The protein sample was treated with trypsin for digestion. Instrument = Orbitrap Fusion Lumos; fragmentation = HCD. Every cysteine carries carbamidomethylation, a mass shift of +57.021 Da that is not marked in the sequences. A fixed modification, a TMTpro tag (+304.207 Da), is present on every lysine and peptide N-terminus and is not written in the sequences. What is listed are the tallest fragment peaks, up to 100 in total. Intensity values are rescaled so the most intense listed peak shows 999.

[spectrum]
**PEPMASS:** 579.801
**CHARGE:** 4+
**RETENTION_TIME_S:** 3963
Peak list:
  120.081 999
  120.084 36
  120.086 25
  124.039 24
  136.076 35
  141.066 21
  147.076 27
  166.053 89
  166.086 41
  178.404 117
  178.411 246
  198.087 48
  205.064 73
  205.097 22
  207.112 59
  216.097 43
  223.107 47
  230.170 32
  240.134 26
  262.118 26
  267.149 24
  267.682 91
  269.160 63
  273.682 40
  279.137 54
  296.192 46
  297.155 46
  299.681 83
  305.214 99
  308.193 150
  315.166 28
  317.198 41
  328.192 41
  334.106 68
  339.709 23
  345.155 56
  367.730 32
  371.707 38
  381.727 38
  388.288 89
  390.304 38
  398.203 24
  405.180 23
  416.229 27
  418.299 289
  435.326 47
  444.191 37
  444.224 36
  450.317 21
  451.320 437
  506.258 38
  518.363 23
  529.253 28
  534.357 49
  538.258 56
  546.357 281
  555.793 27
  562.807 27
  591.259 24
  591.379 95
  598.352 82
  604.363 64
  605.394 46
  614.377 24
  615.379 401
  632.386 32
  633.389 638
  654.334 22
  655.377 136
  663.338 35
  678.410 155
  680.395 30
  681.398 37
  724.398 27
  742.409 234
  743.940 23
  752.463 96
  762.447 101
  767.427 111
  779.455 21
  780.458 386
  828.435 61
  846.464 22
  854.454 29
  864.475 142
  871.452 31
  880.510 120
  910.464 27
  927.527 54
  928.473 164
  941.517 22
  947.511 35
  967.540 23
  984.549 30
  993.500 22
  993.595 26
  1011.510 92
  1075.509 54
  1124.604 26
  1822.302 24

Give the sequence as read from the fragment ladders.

Precursor m/z 579.801 at 4+ works out to 2315.175 Da neutral mass.

y series | from C-terminus | start H2O + H+ (19.018):
y1 451.320: +432.302 = K(+304.21)
y2 598.352: +147.032 = M(+15.99)
y3 655.377: +57.025 = G
y4 742.409: +87.032 = S
y5 871.452: +129.043 = E
y6 928.473: +57.021 = G
y7 1075.509: +147.036 = M(+15.99)
Whole peptide (MH+) minus the last y ion: 1240.67 = a stretch of undetermined residues

b ladder from the N-terminus, baseline proton = 1.007:
b1 418.299: +417.292 = L/I with the terminal +304.21
b2 546.357: +128.058 = Q
b3 633.389: +87.032 = S
b4 780.458: +147.069 = F
b5 927.527: +147.069 = F
b6 984.549: +57.022 = G

Between the cleavages of b 984.549 and y 1075.509, by the precursor mass: 257.13 = maybe A + W, or R + T; order not shown

Combined: LQSFFG<gap 257.13>M[+15.9949]GESGM[+15.9949]K. These steps give only the mass of each gap. Any L could be I.

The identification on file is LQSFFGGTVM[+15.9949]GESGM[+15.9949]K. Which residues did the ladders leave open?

257.13: GTV, 257.138 by calculation
Peptide mass: 2315.179 Da (calculated).

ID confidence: 99%
Peaks accounted for: 120.081 immonium F, 198.087 int QS-H2O, 205.064 int M[+15.9949]G, 205.097 int FG, 216.097 int QS, 262.118 int FGG, 267.682 y2-CH4SO 2+, 296.192 y3-CH4SO 2+, 299.681 y2 2+, 305.214 tag ion, 315.166 int GGTV, 328.192 y3 2+, 334.106 int M[+15.9949]GE, 339.709 y4-CH4SO 2+, 371.707 y4 2+, 390.304 a1, 405.180 int GTVM[+15.9949], 418.299 b1, 451.320 y1, 506.258 y7-CH4SO 2+, 518.363 a2, 529.253 y7-H2O 2+, 534.357 y2-CH4SO, 538.258 y7 2+, 546.357 b2, 591.379 y3-CH4SO, 598.352 y2, 605.394 a3, 615.379 b3-H2O, 633.389 b3, 655.377 y3, 678.410 y4-CH4SO, 724.398 y4-H2O, 742.409 y4, 752.463 a4, 762.447 b4-H2O, 780.458 b4, 864.475 y6-CH4SO, 871.452 y5, 910.464 y6-H2O, 927.527 b5, 928.473 y6, 984.549 b6, 1011.510 y7-CH4SO, 1075.509 y7, 1124.604 b8-H2O